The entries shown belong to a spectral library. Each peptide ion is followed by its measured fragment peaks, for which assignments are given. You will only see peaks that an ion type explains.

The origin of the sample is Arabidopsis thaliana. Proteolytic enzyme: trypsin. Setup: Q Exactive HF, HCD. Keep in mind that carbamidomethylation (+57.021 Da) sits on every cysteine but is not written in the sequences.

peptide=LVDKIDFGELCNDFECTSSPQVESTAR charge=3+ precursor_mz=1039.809
120.08 13 Imm-F
133.04 9 Imm-C(cam)
175.12 11 y1
185.17 12 a2
213.16 9 b2
226.12 15 internal-PQ
235.11 2 internal-DF-CO
244.13 12 internal-DK
246.16 5 y2
262.09 2 internal-CT
263.10 2 internal-DF
277.12 6 internal-FE
300.16 2 internal-GEL
325.19 6 internal-PQV
328.19 2 b3
334.14 2 internal-FGE
347.20 8 y3
390.11 7 internal-CND
434.24 28 y4
444.23 24 y8(2+)
454.23 3 internal-PQVE
456.28 8 b4
472.24 2 internal-DKID
487.75 2 y9(2+)
503.19 3 internal-LCND
563.28 35 y5
569.36 16 b5
662.35 19 y6
684.39 12 b6
760.36 2 b13(2+)
773.38 6 y7-NH3
790.40 3 y7
831.46 10 b7
833.89 2 b14(2+)
887.46 100 y8
974.49 38 y9
1017.53 14 b9
1061.52 39 y10
1130.62 11 b10
1162.57 24 y11
1322.60 19 y12
1451.66 11 y13
1519.73 3 b13
1598.72 2 y14
1795.82 3 b15
Est. probability: 99%

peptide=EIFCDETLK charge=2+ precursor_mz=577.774
102.06 17 a1
120.08 100 Imm-F
129.10 23 y1-H2O
130.09 5 y1-NH3
133.04 5 Imm-C(cam)
147.11 16 y1
215.14 80 a2
225.12 4 b2-H2O
243.13 16 b2
308.10 8 internal-FC
361.25 5 y3
456.71 16 y7(2+)
472.27 4 y4-H2O
490.29 9 y4
605.31 34 y5
765.34 59 y6
912.42 70 y7
Est. probability: 99%

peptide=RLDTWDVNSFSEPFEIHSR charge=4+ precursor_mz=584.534
110.07 32 Imm-H
120.08 57 Imm-F
159.09 37 Imm-W
245.13 26 y2-NH3
262.15 14 y2
385.22 9 b3
399.21 29 y3
443.23 64 y7(2+)
486.27 25 b4
512.29 20 y4
551.27 9 y9(2+)
672.35 14 b5
787.37 100 b6
885.46 79 y7
1101.52 21 y9
Est. probability: 99%

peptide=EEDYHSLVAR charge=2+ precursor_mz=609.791
102.06 8 a1
110.07 41 Imm-H
136.08 34 Imm-Y
158.09 9 y1-NH3
175.12 30 y1
229.13 6 y2-NH3
231.10 22 a2
241.08 22 b2-H2O
246.16 8 y2
259.09 7 b2
301.13 9 internal-YH
332.70 13 y6-H2O(2+)
341.70 25 y6(2+)
345.22 7 y3
356.11 24 b3-H2O
374.12 17 b3
423.24 31 y7(2+)
458.31 27 y4
471.74 5 y8-H2O(2+)
480.75 25 y8(2+)
545.34 100 y5
600.79 74 prec-H2O(2+)
646.25 7 a5
656.22 8 b5-H2O
674.24 8 b5
682.40 62 y6
845.46 8 y7
960.49 18 y8
Est. probability: 99%